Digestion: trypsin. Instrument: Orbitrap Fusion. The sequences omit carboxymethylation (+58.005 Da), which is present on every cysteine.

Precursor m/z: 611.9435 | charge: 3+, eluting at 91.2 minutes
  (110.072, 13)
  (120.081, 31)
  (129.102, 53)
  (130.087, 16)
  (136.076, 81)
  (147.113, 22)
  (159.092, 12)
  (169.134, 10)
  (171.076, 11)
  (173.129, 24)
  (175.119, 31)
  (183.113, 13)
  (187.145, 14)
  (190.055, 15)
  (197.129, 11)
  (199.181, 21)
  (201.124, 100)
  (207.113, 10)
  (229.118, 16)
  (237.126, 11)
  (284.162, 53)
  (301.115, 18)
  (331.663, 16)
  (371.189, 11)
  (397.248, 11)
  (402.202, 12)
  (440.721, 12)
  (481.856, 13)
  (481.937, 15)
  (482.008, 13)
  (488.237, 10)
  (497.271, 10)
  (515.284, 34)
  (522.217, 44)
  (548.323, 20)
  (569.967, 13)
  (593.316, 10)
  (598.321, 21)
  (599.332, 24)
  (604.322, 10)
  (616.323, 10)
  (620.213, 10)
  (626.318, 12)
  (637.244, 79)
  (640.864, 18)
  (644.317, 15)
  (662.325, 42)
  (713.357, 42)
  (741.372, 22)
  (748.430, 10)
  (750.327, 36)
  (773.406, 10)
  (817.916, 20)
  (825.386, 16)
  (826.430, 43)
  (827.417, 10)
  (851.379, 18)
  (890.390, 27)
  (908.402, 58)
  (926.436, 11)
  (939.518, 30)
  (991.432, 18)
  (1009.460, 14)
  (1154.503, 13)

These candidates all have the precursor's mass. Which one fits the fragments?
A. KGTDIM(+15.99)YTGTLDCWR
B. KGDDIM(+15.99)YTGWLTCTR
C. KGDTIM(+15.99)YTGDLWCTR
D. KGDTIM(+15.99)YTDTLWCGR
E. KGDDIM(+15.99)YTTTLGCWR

A, namely KGTDIM(+15.99)YTGTLDCWR. Count the b and y ions that match: 13 for A, 1 for B, 10 for C, 9 for D and 2 for E.

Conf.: secure, 99%
Marked peaks: 136.08 is immonium Y, 159.09 is immonium W, 175.12 is y1, 201.12 is internal DI-CO, 229.12 is internal DI, 331.66 is b6 2+, 402.20 is b4, 497.27 is b5-H2O, 515.28 is b5, 522.22 is y3, 598.32 is b6-CH4SO, 620.21 is y4-NH3, 637.24 is y4, 644.32 is b6-H2O, 662.33 is b6, 750.33 is y5, 825.39 is b7, 851.38 is y6, 890.39 is y7-H2O, 908.40 is y7, 926.44 is b8, 991.43 is y8-H2O, 1009.46 is y8, 1154.50 is y9-H2O